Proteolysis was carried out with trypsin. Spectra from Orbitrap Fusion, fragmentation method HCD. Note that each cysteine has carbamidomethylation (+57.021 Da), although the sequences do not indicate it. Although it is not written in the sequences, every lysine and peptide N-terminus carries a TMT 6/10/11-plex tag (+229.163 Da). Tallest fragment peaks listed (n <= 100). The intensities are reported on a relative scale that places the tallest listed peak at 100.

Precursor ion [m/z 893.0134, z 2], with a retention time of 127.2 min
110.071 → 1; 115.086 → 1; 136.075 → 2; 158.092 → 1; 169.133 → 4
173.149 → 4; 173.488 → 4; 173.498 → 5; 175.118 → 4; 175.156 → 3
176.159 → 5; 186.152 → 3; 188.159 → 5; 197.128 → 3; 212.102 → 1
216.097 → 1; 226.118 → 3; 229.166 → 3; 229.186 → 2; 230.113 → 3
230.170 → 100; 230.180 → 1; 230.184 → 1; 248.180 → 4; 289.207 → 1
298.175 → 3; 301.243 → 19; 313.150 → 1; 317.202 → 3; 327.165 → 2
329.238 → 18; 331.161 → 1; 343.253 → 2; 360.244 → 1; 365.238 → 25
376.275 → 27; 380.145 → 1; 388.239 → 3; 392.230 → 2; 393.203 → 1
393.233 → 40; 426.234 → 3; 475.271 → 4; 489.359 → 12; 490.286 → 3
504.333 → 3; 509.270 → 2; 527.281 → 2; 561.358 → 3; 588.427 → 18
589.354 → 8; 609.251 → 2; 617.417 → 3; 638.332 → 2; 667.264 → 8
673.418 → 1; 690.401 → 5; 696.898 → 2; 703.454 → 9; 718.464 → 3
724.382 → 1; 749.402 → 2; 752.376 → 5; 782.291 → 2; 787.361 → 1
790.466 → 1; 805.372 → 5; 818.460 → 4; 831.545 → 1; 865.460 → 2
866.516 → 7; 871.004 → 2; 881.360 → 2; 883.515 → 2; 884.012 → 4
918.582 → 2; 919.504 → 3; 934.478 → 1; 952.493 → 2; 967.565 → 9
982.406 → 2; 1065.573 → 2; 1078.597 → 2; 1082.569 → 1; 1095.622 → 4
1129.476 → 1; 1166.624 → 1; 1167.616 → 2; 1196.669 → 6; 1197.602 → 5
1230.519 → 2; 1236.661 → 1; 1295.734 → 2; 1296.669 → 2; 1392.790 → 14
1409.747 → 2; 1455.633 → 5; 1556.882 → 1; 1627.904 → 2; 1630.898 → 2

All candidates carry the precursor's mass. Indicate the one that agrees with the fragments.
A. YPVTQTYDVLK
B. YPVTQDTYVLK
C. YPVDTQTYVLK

Candidate A. b and y ions matched: 21 for A, 17 for B and 13 for C.

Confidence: 0.99
Fragment matches: 136.075 = immonium Y, 169.133 = int PV-CO, 197.128 = int PV, 212.102 = int TQ-H2O, 230.113 = int TQ, 230.170 = tag ion, 298.175 = int PVT, 313.150 = int TQT-H2O, 331.161 = int TQT, 365.238 = a(1)+, 376.275 = y(1)+, 380.145 = int TYD, 393.233 = b(1)+, 426.234 = int PVTQ, 489.359 = y(2)+, 490.286 = b(2)+, 527.281 = int PVTQT, 561.358 = a(3)+, 588.427 = y(3)+, 589.354 = b(3)+, 690.401 = b(4)+, 696.898 = y(10)++, 703.454 = y(4)+, 790.466 = a(5)+, 818.460 = b(5)+, 866.516 = y(5)+, 884.012 = p-H2O++, 919.504 = b(6)+, 967.565 = y(6)+, 1078.597 = y(7)-NH3+, 1082.569 = b(7)+, 1095.622 = y(7)+, 1196.669 = y(8)+, 1197.602 = b(8)+, 1295.734 = y(9)+, 1296.669 = b(9)+, 1392.790 = y(10)+, 1409.747 = b(10)+
Apparently also in the isolation window: SASYNLSLTLQK (2+, m/z 892.02): 388.239 = b(2)+, 475.271 = b(3)+, 504.333 = y(2)+, 617.417 = y(3)+, 638.332 = b(4)+, 718.464 = y(4)+, 752.376 = b(5)+, 831.545 = y(5)+, 865.460 = b(6)+, 918.582 = y(6)+, 952.493 = b(7)+, 1065.573 = b(8)+, 1166.624 = b(9)+